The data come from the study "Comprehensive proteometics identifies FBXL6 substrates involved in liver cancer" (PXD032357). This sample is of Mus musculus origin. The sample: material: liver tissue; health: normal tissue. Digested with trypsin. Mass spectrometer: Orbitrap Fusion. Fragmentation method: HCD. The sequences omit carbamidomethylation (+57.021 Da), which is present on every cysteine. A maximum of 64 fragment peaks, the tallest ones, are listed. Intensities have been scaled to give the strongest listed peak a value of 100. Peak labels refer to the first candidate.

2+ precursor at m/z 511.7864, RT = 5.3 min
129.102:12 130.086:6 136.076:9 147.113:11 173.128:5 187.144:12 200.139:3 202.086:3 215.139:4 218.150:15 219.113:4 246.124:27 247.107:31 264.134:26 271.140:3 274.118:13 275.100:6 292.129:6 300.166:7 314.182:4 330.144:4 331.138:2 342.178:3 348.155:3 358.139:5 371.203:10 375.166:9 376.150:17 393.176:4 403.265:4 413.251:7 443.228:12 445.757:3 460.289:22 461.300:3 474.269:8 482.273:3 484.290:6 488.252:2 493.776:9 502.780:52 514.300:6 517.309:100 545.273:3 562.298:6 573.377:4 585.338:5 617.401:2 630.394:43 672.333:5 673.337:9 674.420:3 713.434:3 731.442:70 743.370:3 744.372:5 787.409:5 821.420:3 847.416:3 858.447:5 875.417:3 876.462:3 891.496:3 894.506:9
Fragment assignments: y1 +K at 147.11; y2 +A at 218.15; y3 +K[+114.0429] at 460.29; y4 +G at 517.31; y5 +L at 630.39; y6 +T at 731.44; y7 +Y at 894.51; b2 +QY at 292.13; b3 +T at 393.18; b7 at 876.46; y1-H2O at 129.10; y1-NH3 at 130.09; y2-H2O at 200.14; y6-H2O at 713.43; b2-H2O at 274.12; b2-NH3 at 275.10; b3-H2O at 375.17; b3-NH3 at 376.15; b4-H2O at 488.25; b5-H2O at 545.27; b6-H2O at 787.41; b7-H2O at 858.45; a2 at 264.13; p-H2O++ at 502.78; int. TL-CO at 187.14; int. TL at 215.14; int. GK[+114.0429] at 300.17; int. K[+114.0429]A at 314.18; int. GK[+114.0429]A at 371.20; int. LGK[+114.0429] at 413.25; int. LGK[+114.0429]A at 484.29; int. TLGK[+114.0429] at 514.30; Y immonium at 136.08
Ranked matches: {"QYTLGK[+114.0429]AK": "99%"}
Modified residues: a diglycine remnant of ubiquitin on K6; Theoretical neutral mass: 1021.5556 Da; Share of listed intensity explained: 73%; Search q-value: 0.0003